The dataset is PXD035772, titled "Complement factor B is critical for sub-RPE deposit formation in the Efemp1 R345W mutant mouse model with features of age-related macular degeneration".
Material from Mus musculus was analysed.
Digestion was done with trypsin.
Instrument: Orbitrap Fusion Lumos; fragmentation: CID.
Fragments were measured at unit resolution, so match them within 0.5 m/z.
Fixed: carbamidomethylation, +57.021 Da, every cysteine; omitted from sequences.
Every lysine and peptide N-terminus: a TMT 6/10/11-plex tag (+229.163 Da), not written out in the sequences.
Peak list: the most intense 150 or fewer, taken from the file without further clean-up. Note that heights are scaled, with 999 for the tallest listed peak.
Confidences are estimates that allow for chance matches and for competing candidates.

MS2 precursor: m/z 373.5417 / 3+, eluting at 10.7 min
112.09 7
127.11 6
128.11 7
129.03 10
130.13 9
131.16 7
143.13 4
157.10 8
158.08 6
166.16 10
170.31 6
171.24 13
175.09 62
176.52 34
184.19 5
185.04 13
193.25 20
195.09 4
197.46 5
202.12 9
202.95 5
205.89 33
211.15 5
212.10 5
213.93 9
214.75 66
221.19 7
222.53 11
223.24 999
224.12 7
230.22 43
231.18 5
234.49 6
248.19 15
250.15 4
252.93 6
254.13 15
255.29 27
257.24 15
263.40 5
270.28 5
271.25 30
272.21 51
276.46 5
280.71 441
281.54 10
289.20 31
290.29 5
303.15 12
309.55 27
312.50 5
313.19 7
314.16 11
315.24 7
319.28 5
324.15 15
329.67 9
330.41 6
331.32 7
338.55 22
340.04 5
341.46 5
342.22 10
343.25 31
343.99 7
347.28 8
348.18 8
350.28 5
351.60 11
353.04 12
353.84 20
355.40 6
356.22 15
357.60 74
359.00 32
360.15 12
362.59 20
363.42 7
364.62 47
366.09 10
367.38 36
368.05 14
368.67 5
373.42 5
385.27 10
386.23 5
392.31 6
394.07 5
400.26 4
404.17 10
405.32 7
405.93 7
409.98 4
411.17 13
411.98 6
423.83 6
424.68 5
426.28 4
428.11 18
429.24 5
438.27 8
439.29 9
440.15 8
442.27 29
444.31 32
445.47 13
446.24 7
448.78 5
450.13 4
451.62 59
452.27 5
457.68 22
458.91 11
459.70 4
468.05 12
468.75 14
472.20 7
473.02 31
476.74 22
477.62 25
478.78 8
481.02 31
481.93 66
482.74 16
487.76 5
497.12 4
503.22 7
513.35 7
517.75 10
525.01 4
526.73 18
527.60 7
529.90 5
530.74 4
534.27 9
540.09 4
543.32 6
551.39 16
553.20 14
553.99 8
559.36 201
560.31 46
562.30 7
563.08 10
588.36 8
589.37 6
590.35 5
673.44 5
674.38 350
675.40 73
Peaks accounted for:
mz,ion
175.09,y1 +R
223.24,y3++ +NR
280.71,y4++ +D
343.25,b1 +I
444.31,b2 +T
559.36,b3 +D
674.38,b4 +D
445.47,b2 13C
Best hit: ITDDNRR
Assignment confidence: very high
Mods: only the fixed ones
Formula: C42[13C]4H80N15[15N]O16
Theoretical neutral mass: 1117.6043 Da
Error: -0.9 ppm
Intensity explained: 52%
Cleavages seen: 5 of 6
From protein: Filamin-B (Flnb, Q80X90)
Protein positions: 1908-1914
Species: Mus musculus
Order not fixed by the main ion series: N5-R6